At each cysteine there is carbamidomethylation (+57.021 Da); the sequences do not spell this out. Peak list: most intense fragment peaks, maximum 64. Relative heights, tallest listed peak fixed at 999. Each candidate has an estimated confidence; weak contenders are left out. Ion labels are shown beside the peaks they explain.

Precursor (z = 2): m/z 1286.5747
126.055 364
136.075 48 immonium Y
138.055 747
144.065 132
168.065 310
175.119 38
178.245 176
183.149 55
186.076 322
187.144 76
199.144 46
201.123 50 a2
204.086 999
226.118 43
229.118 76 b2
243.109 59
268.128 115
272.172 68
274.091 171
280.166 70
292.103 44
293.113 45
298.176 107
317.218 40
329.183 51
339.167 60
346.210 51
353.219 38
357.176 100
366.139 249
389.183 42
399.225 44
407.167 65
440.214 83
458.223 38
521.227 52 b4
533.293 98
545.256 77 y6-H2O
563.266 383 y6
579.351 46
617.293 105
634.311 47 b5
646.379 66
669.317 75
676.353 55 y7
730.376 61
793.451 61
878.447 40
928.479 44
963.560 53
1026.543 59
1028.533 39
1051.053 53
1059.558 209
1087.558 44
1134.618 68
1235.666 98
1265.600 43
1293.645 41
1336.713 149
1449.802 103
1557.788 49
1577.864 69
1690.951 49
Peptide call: VEYELSEEGDEPQYLDLPSTATS (prob. 0.60); else something else (prob. 0.40)

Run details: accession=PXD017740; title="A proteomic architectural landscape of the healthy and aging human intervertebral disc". The sample was sourced from Homo sapiens. Recorded for this sample: material: intervertebral disc; extract: 4M guanidine hydrochloride extract, tryptic peptides; fraction: high pH reversed-phase fraction 2. The proteins were cleaved with trypsin. Instrument: Orbitrap Fusion Lumos (fragmentation by HCD).